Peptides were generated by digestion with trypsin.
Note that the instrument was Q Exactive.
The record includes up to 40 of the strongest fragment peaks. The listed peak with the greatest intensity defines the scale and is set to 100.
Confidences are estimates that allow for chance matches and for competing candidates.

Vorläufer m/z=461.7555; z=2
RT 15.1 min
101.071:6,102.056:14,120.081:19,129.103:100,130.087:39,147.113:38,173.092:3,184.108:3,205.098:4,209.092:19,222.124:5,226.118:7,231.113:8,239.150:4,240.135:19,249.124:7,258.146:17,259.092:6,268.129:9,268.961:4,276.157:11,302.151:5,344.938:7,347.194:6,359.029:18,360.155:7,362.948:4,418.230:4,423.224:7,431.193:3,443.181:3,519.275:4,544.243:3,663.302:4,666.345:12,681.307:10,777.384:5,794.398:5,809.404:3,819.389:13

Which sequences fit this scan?
KQFTAAEK
Match probability: 0.99

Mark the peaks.
147.113 y1 +K, 276.157 y2 +E, 347.194 y3 +A, 418.230 y4 +A, 519.275 y5 +T, 666.345 y6 +F, 794.398 y7 +Q, 129.103 y1-H2O, 130.087 y1-NH3, 258.146 y2-H2O, 777.384 y7-NH3, 239.150 b2-H2O, 240.135 b2-NH3, 101.071 immonium Q, 102.056 immonium E, 120.081 immonium F